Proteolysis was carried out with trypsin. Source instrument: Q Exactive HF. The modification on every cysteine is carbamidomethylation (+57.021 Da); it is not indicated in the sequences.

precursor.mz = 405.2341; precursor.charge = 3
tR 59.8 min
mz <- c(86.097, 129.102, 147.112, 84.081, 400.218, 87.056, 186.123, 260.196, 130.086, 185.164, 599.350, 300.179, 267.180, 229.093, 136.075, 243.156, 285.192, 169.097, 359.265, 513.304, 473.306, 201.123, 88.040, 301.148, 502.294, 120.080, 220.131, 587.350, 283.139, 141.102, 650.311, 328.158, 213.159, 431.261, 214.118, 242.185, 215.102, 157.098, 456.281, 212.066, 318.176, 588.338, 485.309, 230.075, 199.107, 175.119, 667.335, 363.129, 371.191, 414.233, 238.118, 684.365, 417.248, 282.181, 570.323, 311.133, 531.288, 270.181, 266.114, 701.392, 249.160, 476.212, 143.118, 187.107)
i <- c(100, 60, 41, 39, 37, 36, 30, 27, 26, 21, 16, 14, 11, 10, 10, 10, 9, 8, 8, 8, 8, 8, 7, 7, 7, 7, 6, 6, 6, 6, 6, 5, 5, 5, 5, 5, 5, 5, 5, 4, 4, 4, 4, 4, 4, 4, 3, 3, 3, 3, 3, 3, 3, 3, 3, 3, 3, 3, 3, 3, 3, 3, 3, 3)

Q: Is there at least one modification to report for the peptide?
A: None.

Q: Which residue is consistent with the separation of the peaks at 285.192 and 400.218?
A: Gap 115.026: aspartate (D), residue mass 115.027.

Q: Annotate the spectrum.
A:
147.112 y1+ +K
260.196 y2+ +L
359.265 y3+ +V
473.306 y4+ +N
587.350 y5+ +N
701.392 y6+ +N
186.123 b2+ +GK
285.192 b3+ +V
400.218 b4+ +D
513.304 b5+ +I
129.102 y1-H2O+
130.086 y1-NH3+
242.185 y2-H2O+
456.281 y4-NH3+
570.323 y5-NH3+
684.365 y6-NH3+
169.097 b2-NH3+
267.180 b3-H2O+
485.309 a5+
185.164 int VL-CO
187.107 int VD-CO
213.159 int VL
214.118 int NV
215.102 int VD
229.093 int NN
328.158 int NNV
84.081 K-NH3 immonium
86.097 L/I immonium
87.056 N immonium
88.040 D immonium

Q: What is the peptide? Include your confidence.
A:
- GKVDINNNVLK - secure

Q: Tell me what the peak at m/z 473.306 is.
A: Identity of m/z 473.306: y4+ - the last 4 residues (NVLK), charge 1+.